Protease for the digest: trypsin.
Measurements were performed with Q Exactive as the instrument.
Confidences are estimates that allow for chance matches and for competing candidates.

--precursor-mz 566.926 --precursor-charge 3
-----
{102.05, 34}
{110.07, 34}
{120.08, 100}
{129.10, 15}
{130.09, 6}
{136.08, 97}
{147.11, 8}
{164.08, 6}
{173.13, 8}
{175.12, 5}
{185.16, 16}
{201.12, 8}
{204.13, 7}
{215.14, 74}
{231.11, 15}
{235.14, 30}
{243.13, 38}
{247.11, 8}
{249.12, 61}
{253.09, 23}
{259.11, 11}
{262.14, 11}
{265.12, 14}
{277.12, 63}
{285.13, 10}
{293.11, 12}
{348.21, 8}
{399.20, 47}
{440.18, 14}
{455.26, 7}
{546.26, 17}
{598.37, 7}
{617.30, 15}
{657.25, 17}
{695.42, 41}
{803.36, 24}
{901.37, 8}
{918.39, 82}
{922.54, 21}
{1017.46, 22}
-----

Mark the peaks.
  102.05 Imm-E
  110.07 Imm-H
  120.08 Imm-F
  129.10 y1-H2O
  130.09 y1-NH3
  136.08 Imm-Y
  147.11 y1
  215.14 a2
  243.13 b2
  249.12 int(EF-CO)
  253.09 int(HD)
  259.11 int(EF-H2O)
  262.14 y2
  265.12 int(EY-CO)
  277.12 int(EF)
  285.13 int(FH)
  293.11 int(EY)
  399.20 y3
  440.18 int(FEY)
  546.26 y4
  617.30 y5
  803.36 y7
  901.37 y8-NH3
  918.39 y8
  1017.46 y9

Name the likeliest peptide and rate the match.
LEFEYVN(deam)GEAFHDK (0.99)

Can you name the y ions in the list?
y1, y2, y3, y4, y5, y7, y8 and y9.